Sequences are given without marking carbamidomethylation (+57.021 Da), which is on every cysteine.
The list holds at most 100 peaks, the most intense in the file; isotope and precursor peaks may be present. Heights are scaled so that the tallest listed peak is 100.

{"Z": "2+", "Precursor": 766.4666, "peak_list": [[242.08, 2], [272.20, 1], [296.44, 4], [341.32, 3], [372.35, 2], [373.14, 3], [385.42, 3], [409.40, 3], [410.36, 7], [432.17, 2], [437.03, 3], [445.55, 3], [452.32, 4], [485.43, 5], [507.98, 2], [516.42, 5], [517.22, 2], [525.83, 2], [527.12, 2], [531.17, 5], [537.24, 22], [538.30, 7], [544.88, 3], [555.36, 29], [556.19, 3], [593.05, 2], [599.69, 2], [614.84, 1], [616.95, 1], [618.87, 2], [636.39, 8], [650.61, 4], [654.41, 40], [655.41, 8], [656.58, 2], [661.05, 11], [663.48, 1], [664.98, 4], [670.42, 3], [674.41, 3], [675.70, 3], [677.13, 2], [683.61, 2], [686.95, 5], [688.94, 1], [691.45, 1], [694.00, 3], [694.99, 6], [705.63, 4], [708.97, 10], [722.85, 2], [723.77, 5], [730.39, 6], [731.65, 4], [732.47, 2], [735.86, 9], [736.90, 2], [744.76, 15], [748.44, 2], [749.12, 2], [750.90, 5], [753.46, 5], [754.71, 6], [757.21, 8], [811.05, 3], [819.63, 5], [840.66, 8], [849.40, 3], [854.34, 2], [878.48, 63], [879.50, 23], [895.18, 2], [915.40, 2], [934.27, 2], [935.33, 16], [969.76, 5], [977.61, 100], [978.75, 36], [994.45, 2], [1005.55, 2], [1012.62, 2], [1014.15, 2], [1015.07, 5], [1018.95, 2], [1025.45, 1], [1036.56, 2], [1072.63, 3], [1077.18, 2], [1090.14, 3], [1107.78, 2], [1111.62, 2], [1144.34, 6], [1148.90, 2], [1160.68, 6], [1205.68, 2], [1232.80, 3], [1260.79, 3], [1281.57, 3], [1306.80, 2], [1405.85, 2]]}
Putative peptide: VIQTIVPPEAVLPR (prob. 85%)
Molecular formula: C71H122N18O19
Calculated monoisotopic mass: 1530.9134 Da
Precursor error: +3.4 ppm
Intensity explained: 50%
Backbone bonds with an ion: 4 of 13
Source protein: Phytase-like domain-containing protein (M408DRAFT_6128, A0A0C3BKR2)
Residues: 215-228
Protein's organism: Serendipita vermifera
Observed mass: 1530.919 Da
Order not shown by the fragments: V1-Q3, T4-I5, P7-L12, P13-R14
What each peak is:
272.20,y2+
341.32,b3+
555.36,b5+ or y5+
636.39,b6-H2O+
654.41,b6+
655.41,b6+ iso1
757.21,precursor-H2O++
878.48,y8+
879.50,y8+ iso1
977.61,y9+
978.75,y9+ iso1
1072.63,y10-H2O+
1232.80,a12+
1260.79,b12+

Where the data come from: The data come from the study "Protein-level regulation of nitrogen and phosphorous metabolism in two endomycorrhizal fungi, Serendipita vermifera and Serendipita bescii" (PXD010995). The analysed material came from Serendipita vermifera MAFF 305830. Experimental condition: method: 2D LC-MS/MS, LTQ Orbitrap. The peptides come from proteins digested with trypsin. Low-resolution MS/MS; allow 0.5 m/z on fragment masses.